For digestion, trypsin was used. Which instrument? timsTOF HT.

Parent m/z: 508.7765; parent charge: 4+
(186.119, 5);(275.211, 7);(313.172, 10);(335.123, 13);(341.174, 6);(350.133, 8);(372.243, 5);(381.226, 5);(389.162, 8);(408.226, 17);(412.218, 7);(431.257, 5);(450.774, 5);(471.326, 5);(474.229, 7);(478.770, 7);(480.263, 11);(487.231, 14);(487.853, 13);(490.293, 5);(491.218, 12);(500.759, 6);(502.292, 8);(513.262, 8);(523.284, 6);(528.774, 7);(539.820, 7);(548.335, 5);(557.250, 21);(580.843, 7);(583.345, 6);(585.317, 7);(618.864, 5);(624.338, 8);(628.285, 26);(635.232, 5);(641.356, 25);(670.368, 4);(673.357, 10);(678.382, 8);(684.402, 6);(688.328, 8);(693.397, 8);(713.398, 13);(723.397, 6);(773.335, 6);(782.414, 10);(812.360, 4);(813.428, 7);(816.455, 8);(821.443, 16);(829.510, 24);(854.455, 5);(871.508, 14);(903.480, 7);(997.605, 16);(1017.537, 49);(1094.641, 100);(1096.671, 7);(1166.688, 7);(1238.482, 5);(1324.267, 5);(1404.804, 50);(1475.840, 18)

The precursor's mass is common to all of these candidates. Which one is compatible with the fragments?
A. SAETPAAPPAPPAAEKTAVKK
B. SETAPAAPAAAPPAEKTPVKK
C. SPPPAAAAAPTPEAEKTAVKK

B, that is, SETAPAAPAAAPPAEKTPVKK. How many b and y ions match? 6 for A, 12 for B and 2 for C.

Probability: 0.95
Fragment ions: 1094.641 [y(10)+], 1404.804 [y(14)+], 628.285 [b(7)+], 829.510 [y(7)+], 557.250 [b(6)+], 1475.840 [y(15)+], 997.605 [y(9)+], 389.162 [b(4)+], 523.284 [int. PPAEK], 583.345 [y(11)++], 490.293 [y(9)-H2O++], 618.864 [y(12)++], 471.326 [y(4)+], 450.774 [y(8)++]